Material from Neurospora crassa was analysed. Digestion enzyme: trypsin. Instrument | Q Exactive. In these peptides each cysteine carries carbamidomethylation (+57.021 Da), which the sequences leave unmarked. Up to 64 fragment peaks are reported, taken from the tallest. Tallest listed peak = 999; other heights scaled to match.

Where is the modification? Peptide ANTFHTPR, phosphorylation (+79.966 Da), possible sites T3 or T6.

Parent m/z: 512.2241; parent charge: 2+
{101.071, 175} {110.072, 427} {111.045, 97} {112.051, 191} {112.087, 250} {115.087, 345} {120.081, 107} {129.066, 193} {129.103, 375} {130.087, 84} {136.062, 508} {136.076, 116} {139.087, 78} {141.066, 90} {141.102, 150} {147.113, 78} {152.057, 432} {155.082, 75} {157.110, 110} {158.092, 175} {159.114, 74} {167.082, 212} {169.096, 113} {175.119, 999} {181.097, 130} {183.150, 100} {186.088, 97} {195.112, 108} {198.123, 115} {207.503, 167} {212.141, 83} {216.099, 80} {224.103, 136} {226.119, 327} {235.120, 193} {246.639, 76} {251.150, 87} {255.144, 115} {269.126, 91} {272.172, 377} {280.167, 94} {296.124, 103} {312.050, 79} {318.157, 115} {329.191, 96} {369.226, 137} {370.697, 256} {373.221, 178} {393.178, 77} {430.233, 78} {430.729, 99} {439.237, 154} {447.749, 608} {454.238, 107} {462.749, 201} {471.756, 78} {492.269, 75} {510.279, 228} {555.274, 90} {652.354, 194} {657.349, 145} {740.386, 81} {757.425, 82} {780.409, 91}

The modification is placed on T3, which gives ANT[Phospho]FHTPR. Agreement with y3 at 373.221, y4 at 510.279 and y5 at 657.349 is found for T3 but not for T6.

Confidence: confident, 99%
Assigned peaks:
* 175.12 = y1
* 110.07 = imm(H)
* 272.17 = y2
* 370.70 = y6-H3PO4(2+)
* 112.09 = imm(R-NH3)
* 510.28 = y4
* 373.22 = y3
* 158.09 = a2
* 657.35 = y5
* 255.14 = y2-NH3
* 157.11 = y1-H2O
* 120.08 = imm(F)
* 186.09 = b2
* 269.13 = b3-H3PO4
* 740.39 = y6-H3PO4
* 246.64 = y4-H2O(2+)
* 492.27 = y4-H2O